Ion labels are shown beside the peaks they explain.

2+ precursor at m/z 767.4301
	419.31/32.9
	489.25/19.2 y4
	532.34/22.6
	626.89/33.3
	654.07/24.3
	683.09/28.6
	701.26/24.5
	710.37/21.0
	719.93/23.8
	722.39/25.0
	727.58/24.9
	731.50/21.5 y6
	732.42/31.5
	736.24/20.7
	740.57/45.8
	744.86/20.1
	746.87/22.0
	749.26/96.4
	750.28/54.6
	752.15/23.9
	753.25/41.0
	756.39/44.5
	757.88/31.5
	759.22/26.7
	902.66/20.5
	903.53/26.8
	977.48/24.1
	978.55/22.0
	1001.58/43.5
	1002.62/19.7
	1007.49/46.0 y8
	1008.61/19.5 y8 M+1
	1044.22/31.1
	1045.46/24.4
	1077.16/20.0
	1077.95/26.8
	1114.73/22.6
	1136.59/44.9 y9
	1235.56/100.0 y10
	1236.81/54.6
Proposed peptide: [+57.0215]-IKVEFEELLQTK, very low; alternatively IK[+57.0215]VEFEELLQTK, very low
Measured neutral mass: 1532.846 Da

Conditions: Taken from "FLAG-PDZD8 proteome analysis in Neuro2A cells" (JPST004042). The biological source of the sample is Mus musculus. Conditions of this sample: strain: Neuro2A; material: cells; extract: anti-FLAG immunoprecipitate, SDS-PAGE separated. Digestion protease: trypsin. What were the spectra measured on? LTQ Orbitrap. Fragment masses are of low resolution, good to about 0.5 m/z.